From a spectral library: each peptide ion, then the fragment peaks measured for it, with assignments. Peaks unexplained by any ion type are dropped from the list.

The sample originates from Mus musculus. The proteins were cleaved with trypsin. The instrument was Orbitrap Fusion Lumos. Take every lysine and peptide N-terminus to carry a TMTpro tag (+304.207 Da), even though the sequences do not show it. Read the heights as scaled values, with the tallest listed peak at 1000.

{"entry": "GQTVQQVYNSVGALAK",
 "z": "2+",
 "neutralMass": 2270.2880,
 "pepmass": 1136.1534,
 "x": [305.214, 362.236, 451.319, 462.300, 490.295, 522.357, 573.333, 591.342, 635.440, 662.416, 672.399, 690.411, 706.479, 763.499, 818.470, 862.566, 946.528, 949.602, 1045.597, 1063.642, 1208.663, 1226.706],
 "rel": [309, 168, 1000, 116, 270, 604, 132, 723, 408, 217, 213, 699, 156, 655, 506, 183, 807, 254, 539, 166, 227, 259],
 "label": ["whole tag", "b1", "y1", "a2", "b2", "y2", "b3-H2O", "b3", "y3", "a4", "b4-H2O", "b4", "y4", "y5", "b5", "y6", "b6", "y7", "b7", "y8", "b8", "y9"]}
Estimated confidence: 99%

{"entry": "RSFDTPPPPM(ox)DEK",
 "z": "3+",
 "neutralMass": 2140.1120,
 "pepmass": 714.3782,
 "x": [120.080, 305.213, 396.719, 451.319, 562.349, 567.294, 580.361, 667.420, 695.390, 778.425, 792.434, 793.416, 810.441, 875.478, 883.493, 893.478, 911.489, 939.478, 972.530, 980.543, 990.532, 1008.542, 1036.528, 1069.582, 1087.586, 1105.594, 1133.579, 1166.628, 1202.649, 1267.676],
 "rel": [56, 268, 99, 701, 42, 71, 220, 103, 213, 143, 57, 91, 1000, 575, 49, 173, 412, 179, 850, 52, 238, 314, 280, 299, 42, 728, 47, 96, 200, 90],
 "label": ["F immonium", "whole tag", "b4-H2O++", "y1", "y2-H2O", "y7++", "y2", "a3", "y3", "y4-CH4SO", "b4-H2O", "b4-NH3", "b4", "y5-CH4SO", "a5", "b5-H2O", "b5", "y5", "y6-CH4SO", "a6", "b6-H2O", "b6", "y6", "y7-CH4SO", "b7-H2O", "b7", "y7", "y8-CH4SO", "b8", "y9-CH4SO"]}
Estimated confidence: 99%